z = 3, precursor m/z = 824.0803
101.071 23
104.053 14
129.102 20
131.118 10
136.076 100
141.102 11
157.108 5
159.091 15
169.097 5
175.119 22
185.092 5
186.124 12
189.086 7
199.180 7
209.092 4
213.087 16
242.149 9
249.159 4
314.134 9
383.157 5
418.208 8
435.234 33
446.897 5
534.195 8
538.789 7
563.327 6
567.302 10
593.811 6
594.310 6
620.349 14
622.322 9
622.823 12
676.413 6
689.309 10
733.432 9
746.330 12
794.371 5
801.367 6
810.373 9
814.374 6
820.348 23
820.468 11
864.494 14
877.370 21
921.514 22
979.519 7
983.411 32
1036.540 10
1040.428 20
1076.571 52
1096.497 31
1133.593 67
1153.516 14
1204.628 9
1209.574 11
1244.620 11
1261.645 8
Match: KGGETSEMYLIQPDTSIK[Carbamidomethyl]PYR, 70%; else anything else, 30%
Precursor neutral mass: 2469.219 Da
Explained peaks: 175.119: y1; 435.234: y3; 620.349: y4; 733.432: y5; 820.468: y6; 921.514: y7; 1036.540: y8; 1133.593: y9; 567.302: y9²⁺; 1261.645: y10; 186.124: b2; 689.309: b7; 820.348: b8; 983.411: b9; 1096.497: b10; 1209.574: b11; 157.108: y1-H2O; 418.208: y3-NH3; 1244.620: y10-NH3; 622.322: y10-H2O²⁺; 169.097: b2-NH3; 185.092: int(PD-CO); 189.086: int(TS); 213.087: int(PD); 242.149: int(IQ); 314.134: int(PDT); 101.071: Imm-Q; 104.053: Imm-M; 136.076: Imm-Y; 622.823: y10-H2O²⁺ M+1

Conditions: This one is from Mus musculus. Sample details: strain: CD1; material: plasma; extract: heparin-bound fraction; health: normal pancreas. For digestion, trypsin was used. The instrument was Q Exactive.